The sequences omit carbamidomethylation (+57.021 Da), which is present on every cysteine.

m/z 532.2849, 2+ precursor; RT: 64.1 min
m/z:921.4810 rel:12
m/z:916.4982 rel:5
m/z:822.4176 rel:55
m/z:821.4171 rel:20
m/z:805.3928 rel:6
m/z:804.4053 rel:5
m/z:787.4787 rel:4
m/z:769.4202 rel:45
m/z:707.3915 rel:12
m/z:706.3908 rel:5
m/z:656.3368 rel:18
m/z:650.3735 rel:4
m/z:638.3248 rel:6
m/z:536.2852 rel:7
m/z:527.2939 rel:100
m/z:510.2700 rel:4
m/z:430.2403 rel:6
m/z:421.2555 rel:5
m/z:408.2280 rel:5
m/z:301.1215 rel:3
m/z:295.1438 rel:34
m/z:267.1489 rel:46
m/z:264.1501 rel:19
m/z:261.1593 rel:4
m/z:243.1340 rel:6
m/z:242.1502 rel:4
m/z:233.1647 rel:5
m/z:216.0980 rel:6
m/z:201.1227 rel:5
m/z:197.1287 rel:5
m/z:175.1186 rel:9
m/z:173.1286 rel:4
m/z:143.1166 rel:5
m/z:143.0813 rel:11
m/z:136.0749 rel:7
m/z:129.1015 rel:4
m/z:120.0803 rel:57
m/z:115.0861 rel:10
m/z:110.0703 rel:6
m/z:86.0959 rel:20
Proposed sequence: FFLEPPASR
Assignment confidence: 99%
Lower-ranked matches: none found
Elemental formula: C51H74N12O13
Calculated mass: 1062.5498 Da
Explained intensity: 65%
Backbone bonds with an ion: 5 of 8
From protein: Dolichyl-diphosphooligosaccharide--protein glycosyltransferase (TGME49_203970, S8F2R5)
Organism: Toxoplasma gondii
Order not fixed by the main ion series: P6-S8
Fragment annotation:
  175.1186 y1
  430.2403 y4
  527.2939 y5
  264.1501 y5++
  656.3368 y6
  769.4202 y7
  295.1438 b2
  408.2280 b3
  510.2700 y5-NH3
  638.3248 y6-H2O
  267.1489 a2
  233.1647 int. FL-CO
  243.1340 int. LE
  261.1593 int. FL
  86.0959 immonium L/I
  120.0803 immonium F

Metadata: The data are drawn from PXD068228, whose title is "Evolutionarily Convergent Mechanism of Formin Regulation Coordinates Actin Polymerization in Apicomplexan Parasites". The material is from Toxoplasma gondii ME49. Sample details: strain: ME49; extract: in-gel tryptic digest. Protein cleavage by trypsin. The instrument in this experiment was Orbitrap Eclipse.